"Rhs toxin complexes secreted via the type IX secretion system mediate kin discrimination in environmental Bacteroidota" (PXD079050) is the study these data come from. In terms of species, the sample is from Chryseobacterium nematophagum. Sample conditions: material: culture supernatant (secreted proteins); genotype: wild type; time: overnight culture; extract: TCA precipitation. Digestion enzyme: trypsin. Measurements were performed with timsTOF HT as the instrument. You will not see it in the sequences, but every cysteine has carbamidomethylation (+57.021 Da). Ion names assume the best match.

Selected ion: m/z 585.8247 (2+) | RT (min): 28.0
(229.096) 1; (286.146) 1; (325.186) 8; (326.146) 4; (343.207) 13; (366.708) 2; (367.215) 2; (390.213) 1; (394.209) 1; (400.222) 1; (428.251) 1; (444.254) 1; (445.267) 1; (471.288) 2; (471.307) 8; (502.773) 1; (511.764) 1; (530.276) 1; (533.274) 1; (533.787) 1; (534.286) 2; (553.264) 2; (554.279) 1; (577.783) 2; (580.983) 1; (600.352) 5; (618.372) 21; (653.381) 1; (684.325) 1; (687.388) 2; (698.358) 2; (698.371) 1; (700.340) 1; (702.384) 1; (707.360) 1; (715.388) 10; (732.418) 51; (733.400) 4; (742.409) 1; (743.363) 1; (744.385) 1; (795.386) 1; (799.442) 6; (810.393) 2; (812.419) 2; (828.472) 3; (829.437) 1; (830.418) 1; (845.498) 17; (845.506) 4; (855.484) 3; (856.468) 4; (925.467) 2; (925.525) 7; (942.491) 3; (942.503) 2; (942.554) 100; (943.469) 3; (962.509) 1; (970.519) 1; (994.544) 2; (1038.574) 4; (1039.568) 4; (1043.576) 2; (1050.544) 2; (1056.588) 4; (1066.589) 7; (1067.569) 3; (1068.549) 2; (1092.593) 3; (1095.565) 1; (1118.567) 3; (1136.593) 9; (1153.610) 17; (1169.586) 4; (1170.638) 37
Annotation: b2 = 229.10, NPL internal = 325.19, b3 = 326.15, y3 = 343.21, y6^2 = 366.71, NFK internal = 390.21, y4 = 471.31, b5 = 553.26, PLNFK internal = 600.35, y5 = 618.37, b6 = 700.34, y6-NH3 = 715.39, y6 = 732.42, y7-NH3 = 828.47, y7 = 845.50, y8-NH3 = 925.53, y8 = 942.55, y9-NH3 = 1039.57, y9 = 1056.59, prec = 1170.64
Proposed peptide: NNPLNFKPAR
Reliability: firm, 99%
Chemical formula: C52H83N17O14 | Theoretical neutral mass: 1169.6305 Da | Bond coverage: 7 of 9 | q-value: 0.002 | Precursor neutral mass: 1169.635 Da | Termini: one end was not made by the enzyme | Residues whose order the peaks leave open: P8-R10